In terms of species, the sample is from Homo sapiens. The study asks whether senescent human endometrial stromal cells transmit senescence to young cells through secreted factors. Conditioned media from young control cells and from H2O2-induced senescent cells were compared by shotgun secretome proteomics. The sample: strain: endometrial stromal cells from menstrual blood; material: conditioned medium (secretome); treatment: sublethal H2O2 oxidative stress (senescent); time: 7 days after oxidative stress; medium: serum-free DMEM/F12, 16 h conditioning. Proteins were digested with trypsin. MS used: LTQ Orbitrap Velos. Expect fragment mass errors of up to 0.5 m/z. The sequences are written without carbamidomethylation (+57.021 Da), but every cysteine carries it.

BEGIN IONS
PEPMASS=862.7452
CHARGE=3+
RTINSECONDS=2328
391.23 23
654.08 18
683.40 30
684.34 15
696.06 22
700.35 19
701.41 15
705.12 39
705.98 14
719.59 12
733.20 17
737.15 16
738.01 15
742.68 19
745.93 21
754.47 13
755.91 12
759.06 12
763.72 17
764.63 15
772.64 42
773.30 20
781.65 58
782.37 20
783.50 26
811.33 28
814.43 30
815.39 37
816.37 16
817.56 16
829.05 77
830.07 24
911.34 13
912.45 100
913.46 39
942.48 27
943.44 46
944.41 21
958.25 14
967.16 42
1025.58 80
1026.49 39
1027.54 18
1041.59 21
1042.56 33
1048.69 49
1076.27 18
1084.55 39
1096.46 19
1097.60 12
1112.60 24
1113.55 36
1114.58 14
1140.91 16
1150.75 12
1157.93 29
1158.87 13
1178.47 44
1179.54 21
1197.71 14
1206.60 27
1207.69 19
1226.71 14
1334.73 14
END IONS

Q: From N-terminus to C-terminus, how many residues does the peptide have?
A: A total of 23 residues.

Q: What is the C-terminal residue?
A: R, arginine.

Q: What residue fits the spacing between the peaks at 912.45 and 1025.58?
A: Gap: 113.13 | Match: leucine or isoleucine (L/I) | Residue mass: 113.08

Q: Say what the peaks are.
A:
683.40 y5
811.33 y6 +Q
912.45 y7 +T
1025.58 y8 +I
1096.46 y9 +A
705.12 y12^2 +PNT
967.16 y17^2
1048.69 y18^2 +Y
1178.47 b11
745.93 b14^2 +PNT
781.65 b15^2 +A
1206.60 b22^2
829.05 b16-H2O^2
943.44 b18-H2O^2
1197.71 y10 or b22-H2O^2
684.34 y5+i
913.46 y7+i
1026.49 y8+i
1097.60 y9+i
1179.54 b11+i

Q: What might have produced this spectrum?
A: GSQFAYGDHQSPNTAITQM(+15.99)TFLR
Posterior probability: 0.99

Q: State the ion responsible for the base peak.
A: The m/z 912.45 peak is y7, meaning the last 7 residues (TQMTFLR), charge 1+.